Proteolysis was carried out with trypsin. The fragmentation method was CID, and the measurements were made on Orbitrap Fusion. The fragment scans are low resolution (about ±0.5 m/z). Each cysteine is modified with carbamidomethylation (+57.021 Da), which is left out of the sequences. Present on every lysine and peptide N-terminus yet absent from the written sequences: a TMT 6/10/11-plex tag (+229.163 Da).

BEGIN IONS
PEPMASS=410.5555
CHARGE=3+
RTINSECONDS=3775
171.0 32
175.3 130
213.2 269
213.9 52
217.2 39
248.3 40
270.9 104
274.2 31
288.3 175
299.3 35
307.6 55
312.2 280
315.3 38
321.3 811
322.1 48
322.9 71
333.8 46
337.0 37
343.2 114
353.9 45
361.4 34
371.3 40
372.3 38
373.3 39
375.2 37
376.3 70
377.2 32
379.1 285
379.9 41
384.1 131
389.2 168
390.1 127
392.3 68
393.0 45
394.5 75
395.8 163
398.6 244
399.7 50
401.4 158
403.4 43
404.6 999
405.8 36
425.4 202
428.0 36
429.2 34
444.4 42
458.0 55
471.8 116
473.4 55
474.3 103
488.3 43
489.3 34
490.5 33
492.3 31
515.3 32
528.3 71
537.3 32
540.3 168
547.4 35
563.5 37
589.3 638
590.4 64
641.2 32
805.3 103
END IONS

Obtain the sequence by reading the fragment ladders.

The precursor m/z of 410.5555 at charge 3+ translates to a neutral mass of 1228.645 Da.

We read the y series from the C-terminus, starting from water plus a proton (19.018):
y1 175.3: +156.3 = R
y2 288.3: +113.0 = L/I
y3 425.4: +137.1 = H
y4 540.3: +114.9 = D
y5 641.2: +100.9 = T
From the last y ion to the intact peptide (MH+): 588.5 = an unassigned stretch

b series, read from the N-terminus, beginning at a proton (1.007):
b1 343.2: +342.2 = L/I with the terminal +229.16
b2 474.3: +131.1 = M
b3 589.3: +115.0 = D
b5 805.3: +216.0 = possibly D + T, or E + S
Difference between MH+ less water and the last b ion: 406.3 = an unassigned stretch

Assigned peptide IMDTDHLR, theoretical mass 1228.644 Da. The masses do not tell L from I, so that choice is not read from the ladders.

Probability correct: 0.99
Peaks accounted for: 175.3 is y1, 288.3 is y2, 425.4 is y3, 213.2 is y3^2, 540.3 is y4, 270.9 is y4^2, 641.2 is y5, 321.3 is y5^2, 379.1 is y6^2, 444.4 is y7^2, 343.2 is b1, 474.3 is b2, 589.3 is b3, 805.3 is b5, 471.8 is b6^2, 312.2 is y5-18^2, 315.3 is a1, 404.6 is precursor-18^3, 590.4 is b3 isotope